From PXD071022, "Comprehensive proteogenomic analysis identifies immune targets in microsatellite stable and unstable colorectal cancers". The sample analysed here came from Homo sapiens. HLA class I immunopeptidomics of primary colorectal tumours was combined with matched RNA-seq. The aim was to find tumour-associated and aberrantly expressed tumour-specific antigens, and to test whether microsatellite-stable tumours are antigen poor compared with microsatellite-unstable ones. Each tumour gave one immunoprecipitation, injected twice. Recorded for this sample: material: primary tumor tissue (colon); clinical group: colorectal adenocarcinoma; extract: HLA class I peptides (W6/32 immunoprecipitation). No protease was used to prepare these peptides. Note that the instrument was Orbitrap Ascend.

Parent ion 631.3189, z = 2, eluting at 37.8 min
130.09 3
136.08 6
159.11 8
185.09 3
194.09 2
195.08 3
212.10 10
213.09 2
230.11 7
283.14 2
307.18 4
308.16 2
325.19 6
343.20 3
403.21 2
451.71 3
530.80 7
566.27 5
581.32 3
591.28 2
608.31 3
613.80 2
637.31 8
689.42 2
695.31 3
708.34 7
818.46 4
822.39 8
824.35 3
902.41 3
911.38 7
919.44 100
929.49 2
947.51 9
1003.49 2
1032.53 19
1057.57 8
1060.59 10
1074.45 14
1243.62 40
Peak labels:
136.08 Imm-Y
212.10 b(2)-H2O
213.09 b(2)-NH3
230.11 b(2)
283.14 internal PNA
325.19 b(3)-H2O
343.20 b(3)
403.21 y(3)
451.71 y(8)-NH3(2+)
566.27 y(4)
608.31 b(6)-NH3
637.31 y(5)
708.34 y(6)
822.39 y(7)
902.41 y(8)-NH3
919.44 y(8)
1032.53 y(9)
Candidate sequences:
* QTLPNAAYNNR (0.99)
Formula: C53H84N18O18
Explained intensity: 57%
Species: Homo sapiens
Order taken from the database: Q1-T2, N9-R11
Looks chimeric with: SVYSETSNMDK, 2+, precursor 630.78. Ions: y(6) 695.31, y(7) 824.35, y(8) 911.38, y(9) 1074.45